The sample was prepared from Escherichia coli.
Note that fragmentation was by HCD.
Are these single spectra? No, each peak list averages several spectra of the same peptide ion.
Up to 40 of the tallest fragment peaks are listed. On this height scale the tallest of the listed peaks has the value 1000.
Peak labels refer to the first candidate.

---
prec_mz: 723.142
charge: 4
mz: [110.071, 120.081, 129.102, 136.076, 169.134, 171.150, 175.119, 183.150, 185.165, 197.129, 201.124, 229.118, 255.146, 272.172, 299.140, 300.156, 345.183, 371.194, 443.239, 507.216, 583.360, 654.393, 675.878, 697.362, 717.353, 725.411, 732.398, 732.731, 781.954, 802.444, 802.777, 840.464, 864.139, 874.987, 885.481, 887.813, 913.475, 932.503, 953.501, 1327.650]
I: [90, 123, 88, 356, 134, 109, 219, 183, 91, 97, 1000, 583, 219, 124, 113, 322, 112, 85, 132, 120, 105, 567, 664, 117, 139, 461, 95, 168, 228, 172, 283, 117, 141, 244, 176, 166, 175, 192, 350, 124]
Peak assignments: {"y1": 175.119, "y2": 272.172, "y5": 583.360, "y6": 654.393, "y9": 953.501, "y13++": 675.878, "y14++": 725.411, "y15++": 781.954, "y17++": 874.987, "y21+++": 732.398, "y23+++": 802.444, "y24+++": 840.464, "y25+++": 864.139, "y26+++": 887.813, "b2": 229.118, "b3": 300.156, "b4": 371.194, "b13": 1327.650, "y2-NH3": 255.146, "a2": 201.124, "int. PV-CO": 169.134, "int. PV": 197.129, "y21+++ M+1": 732.731, "y23+++ M+1": 802.777}
Interpretation: DLAANPIPVLDGELVGALRPSDAPLTPR and a sodium ion in place of a proton (+21.982 Da), position not fixed by the fragments, 99%
From protein: FMN-dependent NADH:quinone oxidoreductase (azoR, P41407)